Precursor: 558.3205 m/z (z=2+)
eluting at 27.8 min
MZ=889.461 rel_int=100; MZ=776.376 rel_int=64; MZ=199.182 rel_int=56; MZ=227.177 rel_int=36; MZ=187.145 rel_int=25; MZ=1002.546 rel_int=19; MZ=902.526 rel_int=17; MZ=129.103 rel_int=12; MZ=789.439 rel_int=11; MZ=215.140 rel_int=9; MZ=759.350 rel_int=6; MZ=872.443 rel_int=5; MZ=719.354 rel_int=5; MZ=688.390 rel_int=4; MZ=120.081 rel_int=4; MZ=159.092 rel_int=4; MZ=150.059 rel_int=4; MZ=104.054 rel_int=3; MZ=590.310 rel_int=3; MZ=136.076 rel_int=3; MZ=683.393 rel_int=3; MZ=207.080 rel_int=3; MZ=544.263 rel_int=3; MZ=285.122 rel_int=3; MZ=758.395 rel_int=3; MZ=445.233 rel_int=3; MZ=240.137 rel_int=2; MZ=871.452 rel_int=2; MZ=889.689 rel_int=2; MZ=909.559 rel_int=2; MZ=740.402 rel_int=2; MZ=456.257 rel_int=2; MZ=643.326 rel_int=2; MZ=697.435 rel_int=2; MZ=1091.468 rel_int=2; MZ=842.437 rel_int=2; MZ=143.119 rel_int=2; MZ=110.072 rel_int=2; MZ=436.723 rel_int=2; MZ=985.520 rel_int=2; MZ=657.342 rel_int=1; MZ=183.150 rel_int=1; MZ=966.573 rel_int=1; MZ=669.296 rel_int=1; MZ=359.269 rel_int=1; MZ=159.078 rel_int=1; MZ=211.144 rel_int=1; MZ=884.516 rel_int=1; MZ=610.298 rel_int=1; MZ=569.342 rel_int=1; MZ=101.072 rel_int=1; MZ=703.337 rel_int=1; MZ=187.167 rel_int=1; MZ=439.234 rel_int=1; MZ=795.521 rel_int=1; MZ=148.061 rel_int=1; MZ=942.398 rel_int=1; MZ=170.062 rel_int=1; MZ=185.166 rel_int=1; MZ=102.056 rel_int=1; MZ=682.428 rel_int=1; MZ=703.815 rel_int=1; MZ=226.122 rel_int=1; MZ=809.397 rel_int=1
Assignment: ILIGERINGM
Certainty: 99%
Modifications: none
Theoretical neutral mass: 1114.6169 Da
Mass error: +8.6 ppm
Bonds covered: 8 of 9
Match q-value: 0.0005
Observed mass: 1114.626 Da
Order not fixed by the main ion series: I7-N8
Fragment annotation: y1 at 150.059; y2 at 207.080; y5 at 590.310; y6 at 719.354; y7 at 776.376; y8 at 889.461; y8²⁺ at 445.233; y9 at 1002.546; b2 at 227.177; b6 at 682.428; b8 at 909.559; b9 at 966.573; y7-NH3 at 759.350; y8-H2O at 871.452; y8-NH3²⁺ at 436.723; y9-NH3 at 985.520; a2 at 199.182; IGER internal at 456.257; E immonium at 102.056; M immonium at 104.054

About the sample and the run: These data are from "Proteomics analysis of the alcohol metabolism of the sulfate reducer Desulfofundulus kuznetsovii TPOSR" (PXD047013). organism=Desulfofundulus sp. TPOSR. Sample details: strain: TPOSR (DSM 110707); genome: GCF_011393055.1; material: cells; treatment: methanol (20 mM) as electron donor; time: mid-exponential phase. The peptides come from proteins digested with trypsin. Instrument and fragmentation method: Orbitrap Exploris 480, HCD.